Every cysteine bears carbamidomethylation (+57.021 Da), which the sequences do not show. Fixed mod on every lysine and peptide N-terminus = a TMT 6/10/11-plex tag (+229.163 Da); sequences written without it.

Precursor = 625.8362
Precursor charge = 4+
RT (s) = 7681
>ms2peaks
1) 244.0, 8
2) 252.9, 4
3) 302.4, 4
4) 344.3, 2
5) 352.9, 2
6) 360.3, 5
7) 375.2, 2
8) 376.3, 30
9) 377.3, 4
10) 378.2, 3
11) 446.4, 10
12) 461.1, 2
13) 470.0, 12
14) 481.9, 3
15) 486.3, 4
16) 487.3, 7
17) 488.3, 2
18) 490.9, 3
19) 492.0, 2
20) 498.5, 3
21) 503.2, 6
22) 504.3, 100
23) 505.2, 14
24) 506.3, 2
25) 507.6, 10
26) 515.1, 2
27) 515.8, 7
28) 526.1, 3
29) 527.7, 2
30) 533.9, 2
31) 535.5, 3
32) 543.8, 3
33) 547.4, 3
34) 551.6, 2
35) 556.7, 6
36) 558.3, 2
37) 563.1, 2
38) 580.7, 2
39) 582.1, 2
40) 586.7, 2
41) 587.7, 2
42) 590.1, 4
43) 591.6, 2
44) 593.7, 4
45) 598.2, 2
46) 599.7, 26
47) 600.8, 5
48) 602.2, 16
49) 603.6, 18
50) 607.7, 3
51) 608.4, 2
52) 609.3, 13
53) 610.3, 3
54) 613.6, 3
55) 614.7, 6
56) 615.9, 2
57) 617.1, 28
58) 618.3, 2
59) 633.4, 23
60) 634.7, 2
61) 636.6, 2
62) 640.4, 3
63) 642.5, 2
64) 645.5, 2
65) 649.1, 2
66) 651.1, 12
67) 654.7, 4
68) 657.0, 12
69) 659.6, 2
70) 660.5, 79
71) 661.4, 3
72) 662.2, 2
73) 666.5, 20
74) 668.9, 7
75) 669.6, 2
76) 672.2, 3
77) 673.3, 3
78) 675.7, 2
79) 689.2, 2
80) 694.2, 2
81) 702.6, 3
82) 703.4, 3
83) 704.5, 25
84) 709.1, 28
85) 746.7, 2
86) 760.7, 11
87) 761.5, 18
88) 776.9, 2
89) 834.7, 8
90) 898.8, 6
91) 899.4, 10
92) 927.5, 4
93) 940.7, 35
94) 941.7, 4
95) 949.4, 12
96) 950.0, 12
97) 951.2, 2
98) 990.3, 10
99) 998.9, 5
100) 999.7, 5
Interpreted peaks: {"y_1 +K": 376.3, "y_2 +Q": 504.3, "y_3 +V": 603.6, "b_3 +QED": 602.2, "b_4 +A": 673.3, "b_9²⁺": 668.9, "b_9³⁺": 446.4, "b_12²⁺ +AIF": 834.7, "b_13²⁺ +E": 899.4, "b_14²⁺ +T": 949.4, "b_14³⁺": 633.4, "b_14-H2O²⁺": 940.7, "b_15-H2O²⁺": 990.3, "y_4 or b_10²⁺": 704.5, "b_16³⁺ or y_16-H2O³⁺": 709.1, "y_1 isotope": 377.3, "y_2 isotope": 505.2}
Likeliest peptide: QEDAHEFLHAIFETVQK (0.99)
Mods: only the fixed ones
Chemical formula: C108[13C]8H176N26[15N]2O33
Precursor error: -0.3 ppm
Share of listed intensity explained: 43%
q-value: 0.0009
From protein: ubiquitinyl hydrolase 1 (PAPYR_9203, A0ABQ8UD28)
Species: Paratrimastix pyriformis

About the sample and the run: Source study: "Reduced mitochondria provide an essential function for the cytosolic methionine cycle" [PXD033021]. Taxon: Paratrimastix pyriformis. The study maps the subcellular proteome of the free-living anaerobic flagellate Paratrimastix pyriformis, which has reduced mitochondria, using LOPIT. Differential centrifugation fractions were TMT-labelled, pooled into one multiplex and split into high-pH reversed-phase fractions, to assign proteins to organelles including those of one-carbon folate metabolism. Digested with trypsin. Acquisition details: instrument Orbitrap Fusion, fragmentation CID. The fragment scans are low resolution (about ±0.5 m/z).